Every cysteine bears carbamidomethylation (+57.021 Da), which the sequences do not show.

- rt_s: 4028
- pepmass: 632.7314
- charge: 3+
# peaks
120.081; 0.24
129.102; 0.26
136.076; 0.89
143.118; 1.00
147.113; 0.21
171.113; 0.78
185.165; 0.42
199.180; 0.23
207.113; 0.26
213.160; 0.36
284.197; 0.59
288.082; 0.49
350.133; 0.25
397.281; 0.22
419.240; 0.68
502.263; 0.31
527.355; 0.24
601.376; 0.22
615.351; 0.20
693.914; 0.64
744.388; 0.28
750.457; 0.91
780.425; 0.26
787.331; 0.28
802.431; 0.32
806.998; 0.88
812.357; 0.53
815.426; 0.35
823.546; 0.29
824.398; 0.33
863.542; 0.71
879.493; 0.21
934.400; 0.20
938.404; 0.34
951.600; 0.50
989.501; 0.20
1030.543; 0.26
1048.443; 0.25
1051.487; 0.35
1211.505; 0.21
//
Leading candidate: AVILLGQHIGAPAKPIVAK (low) / AVILLGQHIGAPAKPLVAK (low)
These differ only by I and L, which have the same mass.
Measured neutral mass: 1895.172 Da
Peak annotations, taking the likeliest candidate: 147.113 [y1], 527.355 [y5], 823.546 [y8], 951.600 [y10], 601.376 [y12^2], 693.914 [y14^2], 750.457 [y15^2], 806.998 [y16^2], 863.542 [y17^2], 171.113 [b2], 284.197 [b3], 397.281 [b4], 129.102 [y1-H2O], 143.118 [a2], 185.165 [VI-CO internal], 213.160 [VI internal]
Probable co-eluting peptide: DGDIGNIYNFSEGDHSR [z=3] - 288.082 [b3], 787.331 [y7], 934.400 [y8], 1048.443 [y9], 1211.505 [y10]

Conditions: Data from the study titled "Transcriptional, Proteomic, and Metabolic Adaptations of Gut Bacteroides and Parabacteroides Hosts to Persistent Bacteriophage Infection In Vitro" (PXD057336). Protein cleavage by trypsin. Recorded with HCD fragmentation (instrument: Orbitrap Exploris 480).